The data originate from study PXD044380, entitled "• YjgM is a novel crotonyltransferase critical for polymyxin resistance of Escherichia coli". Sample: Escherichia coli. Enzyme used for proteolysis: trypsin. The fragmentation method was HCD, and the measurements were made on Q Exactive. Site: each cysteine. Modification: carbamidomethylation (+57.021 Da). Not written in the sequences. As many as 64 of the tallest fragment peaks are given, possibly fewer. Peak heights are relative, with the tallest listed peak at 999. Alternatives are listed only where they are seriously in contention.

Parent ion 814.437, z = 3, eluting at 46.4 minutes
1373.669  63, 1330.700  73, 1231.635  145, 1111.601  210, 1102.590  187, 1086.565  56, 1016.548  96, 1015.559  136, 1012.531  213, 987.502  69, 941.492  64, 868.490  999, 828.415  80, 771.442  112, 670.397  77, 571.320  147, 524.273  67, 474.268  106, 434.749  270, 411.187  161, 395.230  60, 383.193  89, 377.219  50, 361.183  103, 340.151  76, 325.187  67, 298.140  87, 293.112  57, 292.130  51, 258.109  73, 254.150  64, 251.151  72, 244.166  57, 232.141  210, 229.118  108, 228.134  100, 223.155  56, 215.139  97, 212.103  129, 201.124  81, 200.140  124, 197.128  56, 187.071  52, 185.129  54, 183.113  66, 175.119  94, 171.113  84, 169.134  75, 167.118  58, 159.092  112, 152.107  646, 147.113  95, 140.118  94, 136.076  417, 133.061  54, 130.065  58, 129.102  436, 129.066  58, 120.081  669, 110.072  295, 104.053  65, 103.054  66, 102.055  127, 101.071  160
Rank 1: VKDDLQELAVVESFPTK[Crotonyl]IEGR (confidence 0.99)
Chemical formula: C109H177N27O36 | Intensity explained: 51% | Cleavages seen: 13 of 20 | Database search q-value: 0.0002 | Source protein: Translation initiation factor IF-3 (infC, P0A709) | Location: 148-168 | Species: Escherichia coli | Stretches of unproven order: V1-E7, T16-K17
Interpreted peaks:
868.49 → y(7)+
120.08 → imm F
434.75 → y(7)++
1012.53 → b(9)+
232.14 → y(2)+
1111.60 → b(10)+
1102.59 → y(9)+
101.07 → imm Q
1231.64 → y(10)+
1015.56 → y(8)+
102.06 → imm E
771.44 → y(6)+
229.12 → internal DL
474.27 → y(4)+
361.18 → y(3)+
175.12 → y(1)+
171.11 → internal AV
201.12 → internal DL-CO
828.42 → b(7)+
1330.70 → y(11)+
258.11 → internal QE
325.19 → b(3)-H2O+
941.49 → b(8)+
395.23 → internal PTK[Crotonyl]
185.13 → internal LA
187.07 → internal EG
377.22 → y(6)-H2O++